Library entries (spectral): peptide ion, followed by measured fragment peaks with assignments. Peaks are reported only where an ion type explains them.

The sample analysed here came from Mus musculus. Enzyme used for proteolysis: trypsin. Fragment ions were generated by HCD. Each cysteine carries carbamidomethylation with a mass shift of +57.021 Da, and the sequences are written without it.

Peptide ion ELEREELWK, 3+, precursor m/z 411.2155
  102.055(642) = a1
  112.087(93) = Imm-R-NH3
  129.102(674) = y1-H2O
  130.086(666) = y1-NH3
  147.113(705) = y1
  159.092(999) = Imm-W
  215.139(164) = a2
  225.123(174) = b2-H2O
  316.166(75) = y2-NH3
  333.192(250) = y2
  415.194(126) = int ERE
  430.735(153) = y6(2+)
  446.276(110) = y3
  486.252(159) = y7-H2O(2+)
  495.257(154) = y7(2+)
  510.267(237) = b4-H2O
  528.279(125) = b4
  544.236(146) = int EREE
  639.310(187) = b5-H2O
  657.321(176) = b5
  686.357(110) = y5-H2O
  768.353(92) = b6-H2O
Assignment confidence: very high, 99%